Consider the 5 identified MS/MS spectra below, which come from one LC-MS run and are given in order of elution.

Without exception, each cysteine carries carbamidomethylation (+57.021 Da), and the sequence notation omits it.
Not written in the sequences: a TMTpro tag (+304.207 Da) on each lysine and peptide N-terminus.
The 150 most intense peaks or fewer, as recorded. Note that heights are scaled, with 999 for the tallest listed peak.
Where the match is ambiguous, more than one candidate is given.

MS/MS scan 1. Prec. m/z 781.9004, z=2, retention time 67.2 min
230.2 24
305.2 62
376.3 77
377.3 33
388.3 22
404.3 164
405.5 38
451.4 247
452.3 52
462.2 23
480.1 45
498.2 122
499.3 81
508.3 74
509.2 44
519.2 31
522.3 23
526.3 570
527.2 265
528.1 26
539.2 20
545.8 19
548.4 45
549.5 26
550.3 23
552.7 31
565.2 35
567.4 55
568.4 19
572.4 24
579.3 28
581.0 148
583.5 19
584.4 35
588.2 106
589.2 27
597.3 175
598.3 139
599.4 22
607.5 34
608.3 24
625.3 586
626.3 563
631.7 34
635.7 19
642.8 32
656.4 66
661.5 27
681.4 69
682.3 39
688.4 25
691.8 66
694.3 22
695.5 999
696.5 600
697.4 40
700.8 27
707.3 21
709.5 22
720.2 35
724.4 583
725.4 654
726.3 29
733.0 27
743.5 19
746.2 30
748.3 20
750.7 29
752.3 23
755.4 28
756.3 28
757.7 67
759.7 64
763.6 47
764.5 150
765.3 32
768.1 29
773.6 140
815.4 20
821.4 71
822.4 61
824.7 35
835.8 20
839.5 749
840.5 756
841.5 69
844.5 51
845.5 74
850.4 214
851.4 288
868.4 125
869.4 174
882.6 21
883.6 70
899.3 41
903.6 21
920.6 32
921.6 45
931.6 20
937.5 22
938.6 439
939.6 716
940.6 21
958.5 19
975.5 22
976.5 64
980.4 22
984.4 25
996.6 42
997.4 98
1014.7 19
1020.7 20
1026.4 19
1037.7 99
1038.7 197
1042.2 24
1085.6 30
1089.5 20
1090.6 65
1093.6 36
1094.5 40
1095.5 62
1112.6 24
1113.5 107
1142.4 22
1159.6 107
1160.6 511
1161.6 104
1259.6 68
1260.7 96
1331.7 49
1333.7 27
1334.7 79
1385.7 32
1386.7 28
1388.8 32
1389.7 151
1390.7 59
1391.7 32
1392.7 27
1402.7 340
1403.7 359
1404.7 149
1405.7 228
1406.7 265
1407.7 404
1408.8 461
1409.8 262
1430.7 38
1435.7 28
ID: VYNYMNAVER
Confidence: 90%
Peak identities: y5 at 588.2; y9 at 1159.6; b1 +V at 404.3; b2 +Y at 567.4; b3 +N at 681.4; b4 +Y at 844.5; b5 +M at 975.5; b6 +N at 1089.5; b7 +A at 1160.6; b8 +V at 1259.6; b9 +E at 1388.8; b5-NH3 at 958.5; a1 at 376.3; b1 isotope at 405.5; b2 isotope at 568.4; y5 isotope at 589.2; b3 isotope at 682.3; b7 isotope at 1161.6

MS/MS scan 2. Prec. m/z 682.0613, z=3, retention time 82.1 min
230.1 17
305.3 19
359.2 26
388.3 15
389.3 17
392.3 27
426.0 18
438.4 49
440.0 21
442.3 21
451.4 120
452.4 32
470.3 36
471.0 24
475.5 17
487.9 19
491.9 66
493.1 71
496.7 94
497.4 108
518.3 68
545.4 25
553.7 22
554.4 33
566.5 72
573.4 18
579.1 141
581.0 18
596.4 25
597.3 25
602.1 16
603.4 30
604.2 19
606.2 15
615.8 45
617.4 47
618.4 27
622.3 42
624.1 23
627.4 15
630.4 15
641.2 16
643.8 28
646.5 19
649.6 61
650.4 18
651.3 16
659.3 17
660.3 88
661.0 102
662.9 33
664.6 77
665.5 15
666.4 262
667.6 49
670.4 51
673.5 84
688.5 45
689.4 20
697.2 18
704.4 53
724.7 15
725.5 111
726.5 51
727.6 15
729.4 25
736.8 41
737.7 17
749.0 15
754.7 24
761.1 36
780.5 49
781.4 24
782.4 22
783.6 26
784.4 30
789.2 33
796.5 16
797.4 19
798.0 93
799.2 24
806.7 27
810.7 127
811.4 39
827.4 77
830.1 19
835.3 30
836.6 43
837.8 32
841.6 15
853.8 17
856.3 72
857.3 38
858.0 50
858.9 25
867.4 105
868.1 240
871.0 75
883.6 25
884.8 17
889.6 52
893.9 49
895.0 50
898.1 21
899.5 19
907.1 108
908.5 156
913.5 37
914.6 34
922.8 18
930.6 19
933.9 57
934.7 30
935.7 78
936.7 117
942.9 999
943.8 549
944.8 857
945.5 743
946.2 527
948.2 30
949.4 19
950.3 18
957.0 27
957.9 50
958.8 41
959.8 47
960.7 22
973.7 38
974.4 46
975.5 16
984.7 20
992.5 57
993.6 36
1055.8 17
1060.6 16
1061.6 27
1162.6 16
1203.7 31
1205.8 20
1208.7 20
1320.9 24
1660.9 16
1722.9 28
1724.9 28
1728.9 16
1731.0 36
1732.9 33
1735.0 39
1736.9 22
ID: SGFEGMFTKK
Confidence: 90%
Peak identities: y1 +K at 451.4; y2 +K at 883.6; y3 +T at 984.7; y6++ +GMF at 660.3; b1 +S at 392.3; b3 +GF at 596.4; b4 +E at 725.5; b6 +GM at 913.5; y1 isotope at 452.4; b4 isotope at 726.5

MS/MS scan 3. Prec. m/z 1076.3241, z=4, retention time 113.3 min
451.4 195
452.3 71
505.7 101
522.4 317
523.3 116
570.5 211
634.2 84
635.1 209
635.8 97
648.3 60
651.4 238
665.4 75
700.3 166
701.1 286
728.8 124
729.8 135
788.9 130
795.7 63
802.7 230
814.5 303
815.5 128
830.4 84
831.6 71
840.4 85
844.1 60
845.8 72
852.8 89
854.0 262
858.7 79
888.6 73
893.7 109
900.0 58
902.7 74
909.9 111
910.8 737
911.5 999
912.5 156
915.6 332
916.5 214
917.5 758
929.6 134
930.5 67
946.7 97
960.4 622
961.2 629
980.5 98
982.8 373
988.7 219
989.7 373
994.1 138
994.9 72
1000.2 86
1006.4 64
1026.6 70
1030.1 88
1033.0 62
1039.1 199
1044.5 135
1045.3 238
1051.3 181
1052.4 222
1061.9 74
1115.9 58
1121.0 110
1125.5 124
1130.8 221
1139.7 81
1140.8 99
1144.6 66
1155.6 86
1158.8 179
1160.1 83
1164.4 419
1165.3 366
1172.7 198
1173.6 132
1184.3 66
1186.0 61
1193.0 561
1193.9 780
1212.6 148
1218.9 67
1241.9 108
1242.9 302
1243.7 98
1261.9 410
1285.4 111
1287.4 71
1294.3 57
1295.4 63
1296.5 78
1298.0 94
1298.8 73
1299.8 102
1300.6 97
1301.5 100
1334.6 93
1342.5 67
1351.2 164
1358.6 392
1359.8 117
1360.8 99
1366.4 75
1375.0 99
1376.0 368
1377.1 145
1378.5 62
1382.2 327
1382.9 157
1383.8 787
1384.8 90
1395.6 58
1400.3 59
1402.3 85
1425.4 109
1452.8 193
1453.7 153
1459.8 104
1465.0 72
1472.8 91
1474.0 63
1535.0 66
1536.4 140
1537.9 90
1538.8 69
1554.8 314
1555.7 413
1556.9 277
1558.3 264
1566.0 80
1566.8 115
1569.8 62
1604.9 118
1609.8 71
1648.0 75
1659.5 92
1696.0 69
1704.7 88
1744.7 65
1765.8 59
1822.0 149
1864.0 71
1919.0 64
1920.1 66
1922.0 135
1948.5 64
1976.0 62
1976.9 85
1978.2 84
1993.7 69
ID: CKLEEMGFTDVGPENKPVSVQETYEAK
Confidence: 99%
Peak identities: y1 +K at 451.4; y2 +A at 522.4; y3 +E at 651.4; y4 +Y at 814.5; y5 +T at 915.6; y7 +QE at 1172.7; y9 +SV at 1358.6; y11 +PV at 1554.8; y12++ +K at 994.1; y13++ +N at 1051.3; y14++ +E at 1115.9; y15++ +P at 1164.4; y16++ +G at 1193.0; y18++ +DV at 1299.8; b4 at 1139.7; b4++ at 570.5; b5++ +E at 635.1; b6++ +M at 700.3; b8++ +GF at 802.7; b10++ +TD at 910.8; b11 +V at 1919.0; b11++ at 960.4; b12 +G at 1976.0; b12++ at 988.7; b15++ +PEN at 1158.8; b16++ +K at 1375.0; b18++ +PV at 1472.8; b20++ +SV at 1566.0; y6-H2O at 1026.6; y11-NH3 at 1537.9; y6 or b20+++ at 1044.5; y1 isotope at 452.3; y2 isotope at 523.3; y4 isotope at 815.5; y5 isotope at 916.5; y7 isotope at 1173.6; y9 isotope at 1359.8; y11-NH3 isotope at 1538.8; b11 isotope at 1920.1; b12 isotope at 1976.9

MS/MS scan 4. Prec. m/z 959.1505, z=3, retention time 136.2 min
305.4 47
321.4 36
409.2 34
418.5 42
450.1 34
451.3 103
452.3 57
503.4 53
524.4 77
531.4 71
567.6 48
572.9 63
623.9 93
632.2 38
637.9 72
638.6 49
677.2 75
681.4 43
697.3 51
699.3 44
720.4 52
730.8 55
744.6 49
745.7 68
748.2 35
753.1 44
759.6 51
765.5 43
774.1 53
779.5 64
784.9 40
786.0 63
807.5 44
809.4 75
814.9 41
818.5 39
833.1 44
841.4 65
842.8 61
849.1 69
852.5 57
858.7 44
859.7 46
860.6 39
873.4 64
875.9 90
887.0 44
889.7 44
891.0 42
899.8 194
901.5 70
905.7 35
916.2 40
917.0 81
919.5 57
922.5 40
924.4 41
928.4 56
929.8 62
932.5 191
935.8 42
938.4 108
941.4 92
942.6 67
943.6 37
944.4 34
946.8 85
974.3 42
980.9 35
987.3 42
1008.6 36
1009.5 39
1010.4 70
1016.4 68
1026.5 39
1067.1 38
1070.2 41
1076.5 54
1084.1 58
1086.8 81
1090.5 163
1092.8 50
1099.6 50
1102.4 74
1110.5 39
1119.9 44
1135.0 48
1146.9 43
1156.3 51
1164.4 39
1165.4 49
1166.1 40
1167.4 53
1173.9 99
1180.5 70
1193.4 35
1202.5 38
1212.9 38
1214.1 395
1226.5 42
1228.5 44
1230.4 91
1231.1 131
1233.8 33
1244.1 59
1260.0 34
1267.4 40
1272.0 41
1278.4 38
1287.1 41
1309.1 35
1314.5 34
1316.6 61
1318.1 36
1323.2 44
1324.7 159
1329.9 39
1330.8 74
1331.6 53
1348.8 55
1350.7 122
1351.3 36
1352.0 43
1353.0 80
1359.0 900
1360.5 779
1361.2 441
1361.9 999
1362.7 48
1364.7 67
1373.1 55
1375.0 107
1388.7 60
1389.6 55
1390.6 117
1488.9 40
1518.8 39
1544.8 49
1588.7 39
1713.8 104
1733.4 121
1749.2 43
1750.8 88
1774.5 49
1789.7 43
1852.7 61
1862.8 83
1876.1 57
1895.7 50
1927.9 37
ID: LLQAETERLEGWCCQMDK
Confidence: 95%
Peak identities: y1 +K at 451.3; y3 +MD at 697.3; y8 at 1388.7; b2 +LL at 531.4; b9 at 1359.0; b11 +EG at 1544.8; b15++ at 1090.5; a2 at 503.4; a6 at 932.5; y8 isotope at 1389.6

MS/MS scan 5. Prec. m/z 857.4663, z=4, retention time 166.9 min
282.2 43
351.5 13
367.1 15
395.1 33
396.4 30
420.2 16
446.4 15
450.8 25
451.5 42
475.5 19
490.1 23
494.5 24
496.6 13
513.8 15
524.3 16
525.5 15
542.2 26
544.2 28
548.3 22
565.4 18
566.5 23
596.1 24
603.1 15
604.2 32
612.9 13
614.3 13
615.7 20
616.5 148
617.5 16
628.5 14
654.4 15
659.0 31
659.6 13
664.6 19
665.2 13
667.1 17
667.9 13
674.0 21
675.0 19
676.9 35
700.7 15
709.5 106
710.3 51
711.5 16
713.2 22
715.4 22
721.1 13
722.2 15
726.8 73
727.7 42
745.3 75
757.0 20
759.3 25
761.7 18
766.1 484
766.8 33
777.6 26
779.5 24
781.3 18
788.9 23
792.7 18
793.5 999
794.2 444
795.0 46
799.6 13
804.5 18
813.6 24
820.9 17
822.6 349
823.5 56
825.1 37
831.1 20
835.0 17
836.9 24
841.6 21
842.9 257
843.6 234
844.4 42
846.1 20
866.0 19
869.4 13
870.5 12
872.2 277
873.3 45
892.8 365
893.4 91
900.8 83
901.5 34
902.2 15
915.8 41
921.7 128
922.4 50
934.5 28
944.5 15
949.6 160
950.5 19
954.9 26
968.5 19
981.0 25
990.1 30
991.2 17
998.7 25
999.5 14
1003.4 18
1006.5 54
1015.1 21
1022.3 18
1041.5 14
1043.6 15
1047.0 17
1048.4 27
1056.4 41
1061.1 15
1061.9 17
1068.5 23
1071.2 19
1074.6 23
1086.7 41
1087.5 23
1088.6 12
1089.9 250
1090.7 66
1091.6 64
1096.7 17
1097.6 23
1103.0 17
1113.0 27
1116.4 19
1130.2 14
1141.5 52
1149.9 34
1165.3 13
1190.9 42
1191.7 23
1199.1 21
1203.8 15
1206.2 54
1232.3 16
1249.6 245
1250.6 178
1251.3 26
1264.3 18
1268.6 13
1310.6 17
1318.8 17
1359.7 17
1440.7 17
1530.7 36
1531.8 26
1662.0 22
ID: YELCDTYPALLVVPANIPDEELKR
Confidence: 90%
Peak identities: y7 at 1190.9; y11++ at 793.5; y12++ +V at 842.9; y13++ +V at 892.8; y17++ at 1089.9; b6 at 1086.7; b7 +Y at 1249.6; b10 +PAL at 1530.7; b10++ at 766.1; b11++ +L at 822.6; b12++ +V at 872.2; b13++ +V at 921.7; b6-H2O at 1068.5; y9++ or b9++ at 709.5; y21-H2O+++ or y21-NH3+++ at 900.8; b6 isotope at 1087.5; y7 isotope at 1191.7; b7 isotope at 1250.6; b10 isotope at 1531.8

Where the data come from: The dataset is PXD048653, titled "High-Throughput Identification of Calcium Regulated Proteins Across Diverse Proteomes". The sample was sourced from Homo sapiens. HEK293T lysate mixed with EGTA, CaCl2, MgCl2 or both, heated 42-62 °C, soluble fraction collected; reduced, alkylated, SP3 cleanup, LysC/trypsin digestion, TMTpro labelling, fractionation; Orbitrap Eclipse LC-MS/MS. Sample conditions: strain: HEK293T; material: cell lysate, soluble fraction after heating; treatment: thermal gradient 42-62 °C (PISA); fraction: 3. Proteolytic enzyme: trypsin. Mass spectrometer: Orbitrap Eclipse. Fragmentation method: CID. Fragment m/z values are accurate only to about 0.5.